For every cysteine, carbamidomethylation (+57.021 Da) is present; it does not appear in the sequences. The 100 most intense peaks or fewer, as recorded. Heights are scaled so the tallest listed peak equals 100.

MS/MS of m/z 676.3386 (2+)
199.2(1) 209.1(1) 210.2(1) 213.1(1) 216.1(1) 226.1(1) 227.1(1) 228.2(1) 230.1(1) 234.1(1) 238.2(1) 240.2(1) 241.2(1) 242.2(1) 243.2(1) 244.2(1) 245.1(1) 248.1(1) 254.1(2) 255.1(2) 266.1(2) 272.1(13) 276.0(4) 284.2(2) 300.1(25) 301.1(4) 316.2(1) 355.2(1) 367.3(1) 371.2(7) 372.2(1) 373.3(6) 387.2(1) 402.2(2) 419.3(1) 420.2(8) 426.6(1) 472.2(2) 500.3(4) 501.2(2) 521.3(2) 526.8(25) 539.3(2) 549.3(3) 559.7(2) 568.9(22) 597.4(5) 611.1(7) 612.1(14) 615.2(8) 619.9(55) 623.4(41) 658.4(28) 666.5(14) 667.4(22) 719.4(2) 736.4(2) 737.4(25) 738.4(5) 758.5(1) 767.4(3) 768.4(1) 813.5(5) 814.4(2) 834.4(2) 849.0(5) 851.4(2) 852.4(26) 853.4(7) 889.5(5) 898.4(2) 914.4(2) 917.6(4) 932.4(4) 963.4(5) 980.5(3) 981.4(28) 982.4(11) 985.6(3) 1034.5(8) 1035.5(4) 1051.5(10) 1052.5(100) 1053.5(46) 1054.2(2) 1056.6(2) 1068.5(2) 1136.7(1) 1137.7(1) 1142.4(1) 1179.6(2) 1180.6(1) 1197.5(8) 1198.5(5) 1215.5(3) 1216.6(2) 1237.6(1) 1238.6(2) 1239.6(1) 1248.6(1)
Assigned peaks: y2 +EK(+8) at 284.2; y3 +K(+8) at 420.2; y4 +E at 549.3; y6 +ST at 737.4; y7 +D at 852.4; y8 +E at 981.4; y9 +A at 1052.5; y9^2+ at 526.8; y10^2+ +W at 619.9; b2 +LW at 300.1; b3 +A at 371.2; b4 +E at 500.3; b5 +D at 615.2; b8 +STE at 932.4; b10 +K(+8)E at 1197.5; y2-18 at 266.1; y8-18 at 963.4; y9-18 at 1034.5; b9-17 at 1051.5; a2 at 272.1; a4 at 472.2; precursor-18^2+ at 667.4; b3 M+1 at 372.2; b4 M+1 at 501.2; y6 M+1 at 738.4; y7 M+1 at 853.4; y8 M+1 at 982.4; y9 M+1 at 1053.5; b10 M+1 at 1198.5
Match: LWAEDSTEK(+8)EK(+8) 99%
Elemental formula: C46[13C]12H90N10[15N]4O22; Error: -0.9 ppm; Share of listed intensity explained: 66%; Bonds covered: 9 of 10; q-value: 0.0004; Order not fixed by the main ion series: S6-T7

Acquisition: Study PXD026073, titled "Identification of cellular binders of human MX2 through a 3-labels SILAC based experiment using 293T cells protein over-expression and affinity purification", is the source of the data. This sample is of Homo sapiens origin. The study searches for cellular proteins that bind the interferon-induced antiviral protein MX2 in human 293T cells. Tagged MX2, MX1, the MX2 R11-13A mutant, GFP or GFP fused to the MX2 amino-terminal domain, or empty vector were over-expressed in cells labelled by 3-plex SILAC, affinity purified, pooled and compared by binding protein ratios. Sample details: strain: 293T; material: cell lysate; extract: streptavidin affinity purification. The proteins had been digested by trypsin. Acquisition was done on LTQ Orbitrap Velos. Fragment m/z values are accurate only to about 0.5.